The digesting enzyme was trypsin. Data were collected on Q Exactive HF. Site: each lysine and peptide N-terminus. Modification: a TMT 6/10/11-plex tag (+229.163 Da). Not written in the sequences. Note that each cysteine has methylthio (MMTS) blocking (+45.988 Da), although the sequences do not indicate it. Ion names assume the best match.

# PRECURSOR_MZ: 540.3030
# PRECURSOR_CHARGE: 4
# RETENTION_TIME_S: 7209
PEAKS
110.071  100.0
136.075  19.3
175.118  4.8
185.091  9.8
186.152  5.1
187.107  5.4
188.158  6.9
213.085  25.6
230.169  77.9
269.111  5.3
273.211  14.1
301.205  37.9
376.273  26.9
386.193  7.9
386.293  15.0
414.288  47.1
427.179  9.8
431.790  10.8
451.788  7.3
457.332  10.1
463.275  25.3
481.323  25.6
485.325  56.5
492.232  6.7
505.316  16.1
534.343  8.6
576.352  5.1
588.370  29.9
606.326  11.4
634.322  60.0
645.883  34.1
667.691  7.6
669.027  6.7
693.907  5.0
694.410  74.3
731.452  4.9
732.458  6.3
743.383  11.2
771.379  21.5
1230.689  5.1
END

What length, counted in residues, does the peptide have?
Peptide length = 13 residues.

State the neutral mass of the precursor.
The m/z less the proton mass (1.00728), all multiplied by 4, is 2157.183 Da.

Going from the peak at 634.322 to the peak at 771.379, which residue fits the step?
A difference of 137.057 is observed; it matches histidine (H), residue mass 137.059.

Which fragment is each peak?
110.071 [Imm-H]; 230.169 [tag ion]; 694.410 [y8 2+]; 634.322 [b4]; 485.325 [b3]; 414.288 [b2]; 301.205 [b1]; 645.883 [y7 2+]; 588.370 [y6 2+]; 376.273 [y1]; 213.085 [internal PD]; 481.323 [y4 2+]; 463.275 [y8 3+]; 771.379 [b5]; 505.316 [y2]; 386.293 [a2]; 273.211 [a1]; 606.326 [a4]; 743.383 [a5]; 431.790 [y3 2+]; 457.332 [a3]; 185.091 [internal PD-CO]; 427.179 [internal PDVD]; 386.193 [b5 2+]; 492.232 [b7 2+]

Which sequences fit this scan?
- ALACHPDVDVKEK | near certain

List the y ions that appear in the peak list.
y1, y2, y3, y4, y6, y7 and y8.